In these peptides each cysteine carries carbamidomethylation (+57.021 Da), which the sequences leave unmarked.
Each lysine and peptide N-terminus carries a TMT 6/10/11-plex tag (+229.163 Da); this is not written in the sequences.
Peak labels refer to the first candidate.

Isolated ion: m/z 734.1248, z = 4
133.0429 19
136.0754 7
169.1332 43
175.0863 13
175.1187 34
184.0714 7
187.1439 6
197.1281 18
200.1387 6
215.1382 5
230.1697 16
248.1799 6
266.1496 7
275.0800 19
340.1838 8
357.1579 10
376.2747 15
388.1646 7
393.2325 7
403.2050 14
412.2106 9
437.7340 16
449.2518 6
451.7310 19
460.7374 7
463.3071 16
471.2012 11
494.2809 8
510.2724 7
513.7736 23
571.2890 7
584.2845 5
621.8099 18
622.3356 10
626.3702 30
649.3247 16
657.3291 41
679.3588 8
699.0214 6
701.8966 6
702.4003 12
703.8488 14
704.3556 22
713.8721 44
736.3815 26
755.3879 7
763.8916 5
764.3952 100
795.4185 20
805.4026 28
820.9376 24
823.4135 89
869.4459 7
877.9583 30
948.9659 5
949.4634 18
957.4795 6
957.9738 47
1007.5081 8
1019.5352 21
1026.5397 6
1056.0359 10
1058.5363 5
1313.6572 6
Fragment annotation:
y1 +R 175.1187
y5^2 449.2518
y6 +E 1026.5397
y6^2 513.7736
y7^2 +D 571.2890
y8^2 +T 621.8099
y9 +A 1313.6572
y9^2 657.3291
y10^2 +L 713.8721
y11^2 +T 764.3952
y12^2 +L 820.9376
y13^2 +N 877.9583
y14^2 +C 957.9738
y15^2 +V 1007.5081
y16^2 +P 1056.0359
y16^3 704.3556
b1 +Y 393.2325
b2 +T 494.2809
b3 +Q 622.3356
b4 +G 679.3588
b5 +G 736.3815
b6 +S 823.4135
b8 +PV 1019.5352
y11-H2O^2 755.3879
y13-NH3^2 869.4459
y14-H2O^2 948.9659
y14-NH3^2 949.4634
b6-H2O 805.4026
a6 795.4185
internal PV-CO 169.1332
internal LT-CO 187.1439
internal PV 197.1281
internal LT 215.1382
internal CN 275.0800
internal PVC 357.1579
internal CNL 388.1646
internal PVCN 471.2012
internal PVCNL 584.2845
imm(C(cam)) 133.0429
imm(Y) 136.0754
whole tag 230.1697
Best hit: YTQGGSPVCNLTLATDESYKDR 99%
Modified residues: only the fixed ones | Calculated mass: 2932.4642 Da | Intensity explained: 77% | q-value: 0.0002 | From protein: Single-stranded DNA-binding protein (DQK91_13305, A0A6P1ZJ08) | Residues: 22-43 | Organism: Oceanidesulfovibrio marinus | Stretches of unproven order: S18-D21

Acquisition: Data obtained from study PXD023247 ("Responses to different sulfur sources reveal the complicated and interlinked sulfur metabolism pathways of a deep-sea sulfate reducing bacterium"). Sample from Oceanidesulfovibrio marinus. Sample conditions: run type: fraction series; strain: CS1; material: cells. Digestion: trypsin. The mass spectrometer used was Q Exactive Plus, with HCD as the fragmentation method.